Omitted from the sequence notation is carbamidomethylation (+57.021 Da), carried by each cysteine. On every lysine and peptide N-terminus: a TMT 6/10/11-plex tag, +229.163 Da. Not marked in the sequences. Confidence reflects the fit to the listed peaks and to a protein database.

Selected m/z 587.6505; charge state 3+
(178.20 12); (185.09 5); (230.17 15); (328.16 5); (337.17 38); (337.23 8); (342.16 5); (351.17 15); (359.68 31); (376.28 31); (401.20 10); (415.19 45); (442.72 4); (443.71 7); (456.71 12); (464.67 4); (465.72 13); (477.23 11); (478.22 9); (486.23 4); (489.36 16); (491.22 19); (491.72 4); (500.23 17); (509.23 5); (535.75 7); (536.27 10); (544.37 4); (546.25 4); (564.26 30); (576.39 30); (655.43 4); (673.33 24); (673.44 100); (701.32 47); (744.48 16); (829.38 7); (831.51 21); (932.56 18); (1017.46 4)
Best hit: SCSHQTSAPSLK
How sure: 0.99
Elemental formula: C68[13C]8H127N19[15N]2O24S | Theoretical neutral mass: 1759.9293 Da | Error: +0.2 ppm | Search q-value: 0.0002 | Protein: Ras-related GTP-binding protein C (Rragc, Q99K70) | Measured neutral mass: 1759.930 Da | Order not shown by the fragments: S1-C2
Assignments:
| m/z | ion |
|---|---|
| 185.09 | internal PS |
| 230.17 | whole tag |
| 337.23 | y(4)++ |
| 342.16 | b(4)-H2O++ |
| 351.17 | b(4)++ |
| 376.28 | y(1) |
| 415.19 | b(5)++ |
| 456.71 | b(6)-H2O++ |
| 465.72 | b(6)++ |
| 477.23 | b(2) |
| 489.36 | y(2) |
| 500.23 | b(7)-H2O++ |
| 509.23 | b(7)++ |
| 535.75 | b(8)-H2O++ |
| 536.27 | a(3) |
| 546.25 | b(3)-H2O |
| 564.26 | b(3) |
| 576.39 | y(3) |
| 655.43 | y(4)-H2O |
| 673.33 | a(4) |
| 673.44 | y(4) |
| 701.32 | b(4) |
| 744.48 | y(5) |
| 829.38 | b(5) |
| 831.51 | y(6) |
| 932.56 | y(7) |
| 1017.46 | b(7) |

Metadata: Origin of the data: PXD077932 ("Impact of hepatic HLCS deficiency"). The specimen is from Mus musculus. Sample details: run type: fraction series; material: liver; genotype: Hlcs floxed; time: 24 h fasted; tmt mix: eGFP-injected control and iCre-injected Hlcs liver knockout; fraction: 2. Peptides were generated by digestion with trypsin. Note that the data were acquired on Orbitrap Fusion Lumos with HCD fragmentation.